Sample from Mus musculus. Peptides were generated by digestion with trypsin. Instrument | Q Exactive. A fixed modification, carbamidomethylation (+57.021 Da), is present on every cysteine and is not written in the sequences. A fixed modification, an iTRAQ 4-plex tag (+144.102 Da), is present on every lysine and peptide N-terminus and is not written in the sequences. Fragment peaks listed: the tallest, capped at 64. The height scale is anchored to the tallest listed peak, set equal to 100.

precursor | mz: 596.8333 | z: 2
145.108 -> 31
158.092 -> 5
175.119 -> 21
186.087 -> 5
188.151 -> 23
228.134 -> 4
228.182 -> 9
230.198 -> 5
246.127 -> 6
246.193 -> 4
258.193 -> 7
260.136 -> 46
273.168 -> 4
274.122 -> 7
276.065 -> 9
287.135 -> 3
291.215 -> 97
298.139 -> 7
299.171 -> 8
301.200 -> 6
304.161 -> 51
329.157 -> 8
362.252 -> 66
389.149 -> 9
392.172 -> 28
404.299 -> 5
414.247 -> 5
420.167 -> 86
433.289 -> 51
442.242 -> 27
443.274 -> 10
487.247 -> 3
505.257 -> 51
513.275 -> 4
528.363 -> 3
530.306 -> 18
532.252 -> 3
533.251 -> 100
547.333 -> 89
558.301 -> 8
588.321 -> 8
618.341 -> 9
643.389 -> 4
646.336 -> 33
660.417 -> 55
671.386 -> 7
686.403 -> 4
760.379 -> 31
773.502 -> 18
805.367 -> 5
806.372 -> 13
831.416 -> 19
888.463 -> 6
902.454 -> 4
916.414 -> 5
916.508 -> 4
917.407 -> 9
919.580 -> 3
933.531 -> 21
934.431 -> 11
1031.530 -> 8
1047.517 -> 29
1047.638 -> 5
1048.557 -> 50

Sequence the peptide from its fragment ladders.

Neutral mass 1191.652 Da (precursor m/z 596.8333, 2+).

y ladder (C-terminus first), start = water + proton (19.018):
y1 291.215: +272.197 = K(+144.10)
y2 362.252: +71.037 = A
y3 433.289: +71.037 = A
y4 547.333: +114.044 = N
y5 660.417: +113.084 = L/I
y6 773.502: +113.085 = L/I
y7 933.531: +160.029 = C(+57.02)
Last y ion to MH+: 259.13 = D with the terminal +144.10

b ions in order from the N-terminus, measured from a proton (1.007):
b1 260.136: +259.129 = D with the terminal +144.10
b2 420.167: +160.031 = C(+57.02)
b3 533.251: +113.084 = L/I
b4 646.336: +113.085 = L/I
b5 760.379: +114.043 = N
b6 831.416: +71.037 = A
b7 902.454: +71.038 = A
Whole peptide (MH+, less water) minus the last b ion: 272.19 = K(+144.10)

The match is the peptide DCLINAAK. Its calculated mass is 1191.653 Da. The ladders do not distinguish L from I.

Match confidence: 0.99
Fragment matches: 291.215: y1, 362.252: y2, 433.289: y3, 547.333: y4, 660.417: y5, 773.502: y6, 933.531: y7, 260.136: b1, 420.167: b2, 533.251: b3, 646.336: b4, 760.379: b5, 831.416: b6, 902.454: b7, 530.306: y4-NH3, 643.389: y5-NH3, 916.508: y7-NH3, 392.172: a2, 505.257: a3, 618.341: a4, 588.321: precursor-NH3^2, 158.092: int NA-CO, 186.087: int NA, 228.134: int IN, 246.127: int CL-CO, 274.122: int CL, 299.171: int INA, 145.108: tag ion